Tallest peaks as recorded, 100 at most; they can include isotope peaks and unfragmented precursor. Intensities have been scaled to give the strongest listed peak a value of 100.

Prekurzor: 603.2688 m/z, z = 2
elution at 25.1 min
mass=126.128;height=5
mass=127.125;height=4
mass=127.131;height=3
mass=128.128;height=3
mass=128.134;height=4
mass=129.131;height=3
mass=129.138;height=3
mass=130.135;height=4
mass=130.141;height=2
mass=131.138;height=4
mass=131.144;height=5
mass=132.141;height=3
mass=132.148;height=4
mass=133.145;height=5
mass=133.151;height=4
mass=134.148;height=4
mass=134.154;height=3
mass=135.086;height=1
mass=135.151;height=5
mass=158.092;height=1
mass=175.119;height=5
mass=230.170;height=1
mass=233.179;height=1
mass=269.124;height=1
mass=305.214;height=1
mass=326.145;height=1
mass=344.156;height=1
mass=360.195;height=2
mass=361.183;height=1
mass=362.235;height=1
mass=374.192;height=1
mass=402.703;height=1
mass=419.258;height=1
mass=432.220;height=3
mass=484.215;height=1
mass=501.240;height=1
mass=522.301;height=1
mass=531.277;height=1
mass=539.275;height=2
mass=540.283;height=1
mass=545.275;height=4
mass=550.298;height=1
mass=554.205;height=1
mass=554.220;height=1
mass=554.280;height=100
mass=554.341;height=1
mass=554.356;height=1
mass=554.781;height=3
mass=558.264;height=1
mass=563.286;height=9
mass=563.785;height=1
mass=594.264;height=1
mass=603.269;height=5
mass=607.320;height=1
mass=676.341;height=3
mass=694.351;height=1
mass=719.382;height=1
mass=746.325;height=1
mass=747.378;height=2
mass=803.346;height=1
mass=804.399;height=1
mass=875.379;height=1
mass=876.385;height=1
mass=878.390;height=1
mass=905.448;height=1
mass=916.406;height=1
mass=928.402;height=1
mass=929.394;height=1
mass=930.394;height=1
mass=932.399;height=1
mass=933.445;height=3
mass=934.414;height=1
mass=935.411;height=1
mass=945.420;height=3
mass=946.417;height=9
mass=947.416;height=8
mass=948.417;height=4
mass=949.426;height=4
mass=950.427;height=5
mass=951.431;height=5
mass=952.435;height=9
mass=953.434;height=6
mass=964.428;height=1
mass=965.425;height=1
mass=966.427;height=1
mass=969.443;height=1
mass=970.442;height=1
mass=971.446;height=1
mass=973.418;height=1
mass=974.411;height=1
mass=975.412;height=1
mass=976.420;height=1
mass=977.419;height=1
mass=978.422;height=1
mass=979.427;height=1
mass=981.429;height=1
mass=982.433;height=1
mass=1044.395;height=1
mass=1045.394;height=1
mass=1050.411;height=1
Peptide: [TMTpro]-GGMGS[Phospho]AGER
Confidence in the match: 99%
Alternatives: none
PTMs: a TMTpro tag on the N-terminus and phosphorylation on S5
Elemental formula: C38[13C]7H78N13[15N]2O19PS
Theoretical neutral mass: 1204.5232 Da
Intensity explained: 68%
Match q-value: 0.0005
Organism: Homo sapiens
Order taken from the database: G7-E8
Peak annotations:
175.119: y1
361.183: y3
432.220: y4
362.235: b1
419.258: b2
550.298: b3
607.320: b4
158.092: y1-NH3
344.156: y3-NH3
501.240: y5-H3PO4
558.264: y6-H3PO4
746.325: y8-H3PO4
676.341: b5-H3PO4
747.378: b6-H3PO4
804.399: b7-H3PO4
933.445: b8-H3PO4
522.301: a3
554.280: precursor-H3PO4 2+
594.264: precursor-H2O 2+
603.269: precursor 2+
305.214: cleaved tag
126.128: reporter
127.125: reporter
127.131: reporter
128.128: reporter
128.134: reporter
129.131: reporter
129.138: reporter
130.135: reporter
130.141: reporter
131.138: reporter
131.144: reporter
132.141: reporter
132.148: reporter
133.145: reporter
133.151: reporter
134.148: reporter
134.154: reporter
135.151: reporter
554.781: precursor-H3PO4 2+ isotope

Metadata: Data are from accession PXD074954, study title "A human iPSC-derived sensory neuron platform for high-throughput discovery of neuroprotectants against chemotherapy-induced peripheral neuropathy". Species of origin: Homo sapiens. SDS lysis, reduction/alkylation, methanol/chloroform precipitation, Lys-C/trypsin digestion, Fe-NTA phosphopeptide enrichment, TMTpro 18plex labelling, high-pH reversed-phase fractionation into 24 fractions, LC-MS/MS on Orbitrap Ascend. Digestion of the proteins employed trypsin. Fragmentation was carried out by HCD, with Orbitrap Ascend as the instrument.